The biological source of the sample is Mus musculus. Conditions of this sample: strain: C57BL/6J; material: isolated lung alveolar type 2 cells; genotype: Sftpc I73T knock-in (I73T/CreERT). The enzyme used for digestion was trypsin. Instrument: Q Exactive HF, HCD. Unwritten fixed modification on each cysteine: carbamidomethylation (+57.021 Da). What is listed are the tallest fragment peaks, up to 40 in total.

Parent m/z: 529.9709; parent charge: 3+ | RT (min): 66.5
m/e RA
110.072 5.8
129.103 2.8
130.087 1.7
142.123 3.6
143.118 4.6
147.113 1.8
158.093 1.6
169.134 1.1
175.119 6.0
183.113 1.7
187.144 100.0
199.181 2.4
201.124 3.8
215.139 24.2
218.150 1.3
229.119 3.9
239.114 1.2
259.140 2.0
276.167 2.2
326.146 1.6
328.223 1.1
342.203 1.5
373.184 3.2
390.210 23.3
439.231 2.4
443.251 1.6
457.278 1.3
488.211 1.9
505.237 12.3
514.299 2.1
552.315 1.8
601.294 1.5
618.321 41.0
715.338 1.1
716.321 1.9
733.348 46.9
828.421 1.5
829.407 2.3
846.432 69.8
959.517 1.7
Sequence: (pyro)-QSGAIIHTVALGPAAAK
Certainty: 0.90
PTMs: cyclisation to pyroglutamate on the N-terminus | Chemical formula: C71H118N20O21 | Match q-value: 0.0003 | Protein match: Calcium-activated chloride channel regulator 1 (Clca1, Q9D7Z6) | Measured neutral mass: 1586.891 Da | Stretches of unproven order: Q1-L11, P13-A15
Peak labels:
110.072: H immonium
201.124: y2-17
129.103: y1-18
514.299: y6
147.113: y1
130.087: y1-17
457.278: y5
218.150: y2
Probable co-eluting peptide: TLLDIDNTR [z=2] - y1 175.119, b2 215.139, y2 276.167, b3 328.223, y3 390.210, b4 443.251, y4 505.237, y5 618.321, y6 733.348, y7 846.432, y8 959.517